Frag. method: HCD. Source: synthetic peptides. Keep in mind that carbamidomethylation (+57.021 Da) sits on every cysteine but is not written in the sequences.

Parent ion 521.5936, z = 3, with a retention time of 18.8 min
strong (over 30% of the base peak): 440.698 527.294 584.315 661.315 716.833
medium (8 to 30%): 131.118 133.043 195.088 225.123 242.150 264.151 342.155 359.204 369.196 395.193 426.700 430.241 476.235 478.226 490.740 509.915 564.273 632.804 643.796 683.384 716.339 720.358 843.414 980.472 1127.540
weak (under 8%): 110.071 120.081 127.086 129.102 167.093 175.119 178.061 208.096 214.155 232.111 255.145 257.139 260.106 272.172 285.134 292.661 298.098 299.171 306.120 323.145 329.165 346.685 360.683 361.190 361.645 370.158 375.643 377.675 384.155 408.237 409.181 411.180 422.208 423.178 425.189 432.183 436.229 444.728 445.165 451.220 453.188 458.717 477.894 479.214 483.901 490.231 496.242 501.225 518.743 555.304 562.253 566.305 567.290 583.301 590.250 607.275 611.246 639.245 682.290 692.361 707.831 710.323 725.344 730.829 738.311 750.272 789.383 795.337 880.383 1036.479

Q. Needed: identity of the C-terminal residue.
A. Arginine, written R.

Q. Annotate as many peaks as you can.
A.
mz,ion
110.07,Imm-H
120.08,Imm-F
133.04,Imm-C(cam)
167.09,internal GH-CO
175.12,y1
195.09,internal GH
214.16,a2
225.12,b2-NH3
232.11,internal CV-CO
242.15,b2
255.15,y2-NH3
257.14,internal HF-CO
260.11,internal CV
264.15,y5^2
272.17,y2
285.13,internal HF
292.66,y6^2
298.10,internal HC
299.17,b3
323.15,internal QGH
342.16,internal GHF
359.20,y3
360.68,b6^2
408.24,a4
422.21,y8^2
430.24,y4
432.18,b7-NH3^2
436.23,b4
440.70,b7^2
445.17,internal FHC
479.21,internal GHFH
483.90,y13^3
490.23,b8^2
490.74,y9^2
518.74,b9^2
527.29,y5
555.30,a5
564.27,y10^2
566.31,y6-H2O
567.29,y6-NH3
583.30,b5
584.32,y6
632.80,y11^2
661.32,y12^2
683.38,y7
692.36,a6
716.34,y13-H2O^2
716.83,y13-NH3^2
720.36,b6
725.34,y13^2
843.41,y8
880.38,b7
980.47,y9
1036.48,b9
1127.54,y10

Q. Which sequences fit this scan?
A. LQGHFHCVGPASPR, probability 0.99